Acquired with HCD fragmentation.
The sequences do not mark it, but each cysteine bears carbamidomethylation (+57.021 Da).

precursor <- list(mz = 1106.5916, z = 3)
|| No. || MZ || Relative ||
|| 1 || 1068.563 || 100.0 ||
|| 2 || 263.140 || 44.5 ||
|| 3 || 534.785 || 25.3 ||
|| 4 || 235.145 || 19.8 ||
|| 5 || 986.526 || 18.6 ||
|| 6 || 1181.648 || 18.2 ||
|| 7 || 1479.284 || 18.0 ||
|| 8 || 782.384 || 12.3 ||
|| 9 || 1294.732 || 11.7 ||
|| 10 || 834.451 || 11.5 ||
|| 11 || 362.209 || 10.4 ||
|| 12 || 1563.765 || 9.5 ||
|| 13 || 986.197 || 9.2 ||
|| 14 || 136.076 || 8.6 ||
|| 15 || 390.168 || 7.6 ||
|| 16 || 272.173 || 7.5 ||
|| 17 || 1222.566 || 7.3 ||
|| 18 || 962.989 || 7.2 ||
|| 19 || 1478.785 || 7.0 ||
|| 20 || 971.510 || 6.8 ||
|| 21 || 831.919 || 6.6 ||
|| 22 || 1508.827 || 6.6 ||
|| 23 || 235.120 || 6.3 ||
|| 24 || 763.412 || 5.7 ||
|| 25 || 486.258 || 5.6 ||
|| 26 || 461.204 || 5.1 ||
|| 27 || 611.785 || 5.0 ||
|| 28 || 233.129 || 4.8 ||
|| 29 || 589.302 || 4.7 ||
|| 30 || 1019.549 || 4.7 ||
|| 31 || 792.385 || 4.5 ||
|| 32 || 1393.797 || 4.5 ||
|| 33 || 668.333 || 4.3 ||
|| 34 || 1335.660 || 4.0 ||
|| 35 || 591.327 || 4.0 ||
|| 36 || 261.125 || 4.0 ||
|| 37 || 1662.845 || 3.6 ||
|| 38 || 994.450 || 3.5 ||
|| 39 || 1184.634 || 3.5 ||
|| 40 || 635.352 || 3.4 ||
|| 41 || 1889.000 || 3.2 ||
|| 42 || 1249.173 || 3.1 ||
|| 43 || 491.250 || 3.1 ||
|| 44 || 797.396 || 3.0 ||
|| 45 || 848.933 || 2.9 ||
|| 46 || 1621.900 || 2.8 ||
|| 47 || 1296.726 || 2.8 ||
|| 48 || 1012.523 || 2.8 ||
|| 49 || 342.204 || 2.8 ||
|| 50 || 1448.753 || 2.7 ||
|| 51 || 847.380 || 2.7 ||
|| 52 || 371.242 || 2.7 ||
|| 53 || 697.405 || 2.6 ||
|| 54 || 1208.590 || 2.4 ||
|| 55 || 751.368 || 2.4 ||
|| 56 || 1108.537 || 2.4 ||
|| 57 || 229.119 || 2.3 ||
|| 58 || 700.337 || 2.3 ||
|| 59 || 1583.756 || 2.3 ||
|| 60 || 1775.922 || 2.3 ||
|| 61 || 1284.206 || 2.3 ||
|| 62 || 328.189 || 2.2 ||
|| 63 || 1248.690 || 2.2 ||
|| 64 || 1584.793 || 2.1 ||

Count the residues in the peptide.
Length: 28 residues.

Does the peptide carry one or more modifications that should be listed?
Nope.

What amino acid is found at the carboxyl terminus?
It is arginine (R).

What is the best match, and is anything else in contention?
VYVPYEAKEEFLDLLDVLLPHAQTYVPR
Match confidence: 0.99

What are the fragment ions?
136.076 -> immonium Y, 229.119 -> int. LD, 233.129 -> int. PY-CO, 235.120 -> int. PH, 235.145 -> a2, 261.125 -> int. PY, 263.140 -> b2, 272.173 -> y2, 328.189 -> int. LDV, 342.204 -> int. LDL, 362.209 -> b3, 371.242 -> y3, 390.168 -> int. PYE, 461.204 -> int. PYEA, 486.258 -> y8 2+, 534.785 -> y9 2+, 589.302 -> int. PYEAK, 591.327 -> y10 2+, 635.352 -> y5, 697.405 -> y12 2+, 751.368 -> b6, 763.412 -> y6, 792.385 -> b13 2+, 834.451 -> y7, 848.933 -> b14 2+, 962.989 -> b16 2+, 971.510 -> y8, 986.197 -> y25 3+, 986.526 -> y25 3+ isotope, 1012.523 -> b17 2+, 1068.563 -> y9, 1181.648 -> y10, 1184.634 -> y20 2+, 1208.590 -> b10, 1248.690 -> y21 2+, 1284.206 -> y22 2+, 1294.732 -> y11, 1393.797 -> y12, 1478.785 -> y25 2+, 1479.284 -> y25 2+ isotope, 1508.827 -> y13, 1583.756 -> b13, 1621.900 -> y14